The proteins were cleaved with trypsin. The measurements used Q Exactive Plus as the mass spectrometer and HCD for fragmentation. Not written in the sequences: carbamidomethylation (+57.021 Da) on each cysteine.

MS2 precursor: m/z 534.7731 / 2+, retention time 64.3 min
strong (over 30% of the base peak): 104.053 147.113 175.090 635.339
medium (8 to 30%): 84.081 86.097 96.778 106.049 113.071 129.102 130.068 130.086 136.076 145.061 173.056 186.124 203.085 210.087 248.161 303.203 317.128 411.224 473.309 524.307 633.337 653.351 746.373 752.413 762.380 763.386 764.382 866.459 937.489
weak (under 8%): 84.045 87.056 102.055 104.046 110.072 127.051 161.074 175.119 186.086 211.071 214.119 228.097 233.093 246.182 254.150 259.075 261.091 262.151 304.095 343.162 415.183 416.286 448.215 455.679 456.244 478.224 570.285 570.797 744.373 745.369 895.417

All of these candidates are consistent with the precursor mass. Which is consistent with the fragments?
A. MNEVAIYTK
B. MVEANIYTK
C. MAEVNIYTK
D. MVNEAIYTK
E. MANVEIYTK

Candidate E. Matched b and y ions stand at 5 for A, 5 for B, 7 for C, 5 for D and 9 for E.

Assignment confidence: 0.99
Identified fragments: {"84.045": "imm(E-H2O)", "84.081": "imm(K-NH3)", "86.097": "imm(L/I)", "87.056": "imm(N)", "102.055": "imm(E)", "104.053": "imm(M)", "129.102": "y1-H2O", "130.086": "y1-NH3", "136.076": "imm(Y)", "147.113": "y1", "175.090": "a2", "186.086": "int. AN", "186.124": "int. NV-CO", "203.085": "b2", "214.119": "int. NV", "248.161": "y2", "317.128": "b3", "343.162": "int. NVE", "411.224": "y3", "456.244": "int. NVEI", "524.307": "y4", "635.339": "y5-H2O", "653.351": "y5", "752.413": "y6", "866.459": "y7"}